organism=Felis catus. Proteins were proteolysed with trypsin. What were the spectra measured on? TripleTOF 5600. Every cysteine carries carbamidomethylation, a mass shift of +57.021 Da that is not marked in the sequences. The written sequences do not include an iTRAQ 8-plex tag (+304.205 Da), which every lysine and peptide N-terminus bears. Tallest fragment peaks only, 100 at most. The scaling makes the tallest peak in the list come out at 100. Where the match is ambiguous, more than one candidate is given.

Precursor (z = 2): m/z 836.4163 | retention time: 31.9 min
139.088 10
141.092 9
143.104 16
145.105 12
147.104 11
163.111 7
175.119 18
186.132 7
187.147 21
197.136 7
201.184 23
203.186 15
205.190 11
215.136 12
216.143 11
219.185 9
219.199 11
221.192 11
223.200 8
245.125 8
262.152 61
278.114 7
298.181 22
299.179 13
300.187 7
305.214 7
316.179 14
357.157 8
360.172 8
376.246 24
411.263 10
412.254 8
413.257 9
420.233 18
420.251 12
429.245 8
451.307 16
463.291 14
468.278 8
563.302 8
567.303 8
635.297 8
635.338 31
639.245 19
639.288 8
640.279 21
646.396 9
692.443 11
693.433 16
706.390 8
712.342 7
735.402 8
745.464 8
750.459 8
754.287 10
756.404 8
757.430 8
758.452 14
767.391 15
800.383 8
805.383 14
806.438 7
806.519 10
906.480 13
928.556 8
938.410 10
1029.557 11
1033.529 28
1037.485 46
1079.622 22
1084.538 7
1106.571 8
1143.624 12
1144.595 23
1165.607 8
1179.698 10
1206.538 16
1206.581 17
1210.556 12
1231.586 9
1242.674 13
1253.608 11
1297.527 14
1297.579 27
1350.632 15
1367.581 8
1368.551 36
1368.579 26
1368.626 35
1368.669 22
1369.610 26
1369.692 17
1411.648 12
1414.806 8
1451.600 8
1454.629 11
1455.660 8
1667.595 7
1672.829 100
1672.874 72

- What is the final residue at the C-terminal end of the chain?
  R, arginine.

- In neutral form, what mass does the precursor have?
  The expression (m/z − 1.00728) × 2 evaluates to 1670.818 Da.

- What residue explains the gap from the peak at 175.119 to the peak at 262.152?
  The gap is 87.033, which matches serine (S), residue mass 87.032.

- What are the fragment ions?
  y(1) +R (175.119), y(2) +S (262.152), y(6) (754.287), y(8) +AI (938.410), y(9) +V (1037.485), b(1) +A (376.246), b(2) +S (463.291), b(4) +GD (635.338), b(8) (1033.529), y(2)-NH3 (245.125), y(12)-NH3^2 (640.279), intact tag (305.214)

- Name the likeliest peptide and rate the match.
  ASGDVAIDMMDSR (near certain)